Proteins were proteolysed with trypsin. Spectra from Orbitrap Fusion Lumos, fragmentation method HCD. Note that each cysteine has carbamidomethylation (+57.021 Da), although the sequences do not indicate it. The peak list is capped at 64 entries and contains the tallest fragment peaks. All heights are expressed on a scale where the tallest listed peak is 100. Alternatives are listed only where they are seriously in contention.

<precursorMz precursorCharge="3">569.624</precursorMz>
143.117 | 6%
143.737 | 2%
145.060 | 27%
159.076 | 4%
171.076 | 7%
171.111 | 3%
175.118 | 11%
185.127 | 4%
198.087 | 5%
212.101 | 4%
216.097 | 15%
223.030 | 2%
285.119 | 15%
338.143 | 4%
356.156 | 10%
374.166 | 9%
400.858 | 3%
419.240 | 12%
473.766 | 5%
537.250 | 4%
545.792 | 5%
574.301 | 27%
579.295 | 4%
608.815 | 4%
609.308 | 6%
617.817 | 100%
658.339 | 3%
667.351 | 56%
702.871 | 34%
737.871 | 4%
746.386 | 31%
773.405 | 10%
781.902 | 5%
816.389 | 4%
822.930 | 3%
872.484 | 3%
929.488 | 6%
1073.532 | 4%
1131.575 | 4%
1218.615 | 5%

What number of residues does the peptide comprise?
18 amino acid residues.

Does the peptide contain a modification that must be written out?
None to report.

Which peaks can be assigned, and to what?
y(1)	175.118
y(3)	419.240
y(8)++	473.766
y(10)++	545.792
y(11)++	574.301
y(12)++	617.817
y(13)++	667.351
y(14)++	702.871
y(15)++	746.386
y(16)++	781.902
b(2)	145.060
b(3)	216.097
b(5)	374.166
y(6)-NH3	773.405
y(8)-NH3	929.488
y(12)-H2O++	608.815
y(12)-NH3++	609.308
y(15)-NH3++	737.871
b(3)-H2O	198.087
b(4)-H2O	285.119
b(5)-H2O	356.156
internal-AV-CO	143.117
internal-AS	159.076
internal-AV	171.111

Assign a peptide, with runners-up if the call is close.
* SGASAVSGGSGVSQRPFR: confident, 99%

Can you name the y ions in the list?
y1, y3, y8, y10, y11, y12, y13, y14, y15 and y16.

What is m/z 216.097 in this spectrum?
The peak at m/z 216.097 is the ion b(3), which here means the first 3 residues (SGA), charge 1+.